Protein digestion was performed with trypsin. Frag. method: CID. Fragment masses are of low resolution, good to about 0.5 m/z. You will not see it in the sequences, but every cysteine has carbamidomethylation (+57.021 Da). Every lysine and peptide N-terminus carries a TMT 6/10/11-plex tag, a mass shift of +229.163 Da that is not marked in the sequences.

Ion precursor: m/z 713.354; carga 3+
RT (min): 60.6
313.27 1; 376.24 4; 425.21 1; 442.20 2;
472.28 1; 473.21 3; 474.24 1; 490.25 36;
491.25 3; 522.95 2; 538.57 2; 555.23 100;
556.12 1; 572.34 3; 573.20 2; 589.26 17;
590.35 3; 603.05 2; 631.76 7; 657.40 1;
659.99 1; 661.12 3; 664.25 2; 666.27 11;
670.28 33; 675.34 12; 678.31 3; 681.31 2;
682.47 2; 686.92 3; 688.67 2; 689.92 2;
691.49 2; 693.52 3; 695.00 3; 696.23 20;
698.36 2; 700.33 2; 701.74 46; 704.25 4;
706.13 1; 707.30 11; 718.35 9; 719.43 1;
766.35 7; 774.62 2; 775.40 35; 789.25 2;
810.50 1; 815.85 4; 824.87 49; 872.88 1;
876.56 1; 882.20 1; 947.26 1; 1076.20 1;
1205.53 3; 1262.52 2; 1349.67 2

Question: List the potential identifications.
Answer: {"LETSDGDEEGSAEVNK": "99%"}

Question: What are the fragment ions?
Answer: 376.24 (y_1), 473.21 (y_2-NH3), 474.24 (y_2-NH3 13C), 490.25 (y_2), 491.25 (y_2 13C), 555.23 (b_3-H2O), 556.12 (b_3-H2O 13C), 572.34 (y_3-NH3), 589.26 (y_3), 590.35 (y_3 13C), 631.76 (b_10++), 666.27 (b_11-H2O++), 675.34 (b_11++), 700.33 (y_4-H2O), 701.74 (b_12-H2O++), 707.30 (precursor-H2O+++), 718.35 (y_4), 719.43 (y_4 13C), 766.35 (b_13-H2O++), 775.40 (b_13++ or b_5), 815.85 (b_14-H2O++), 824.87 (b_14++), 1205.53 (b_9), 1262.52 (b_10)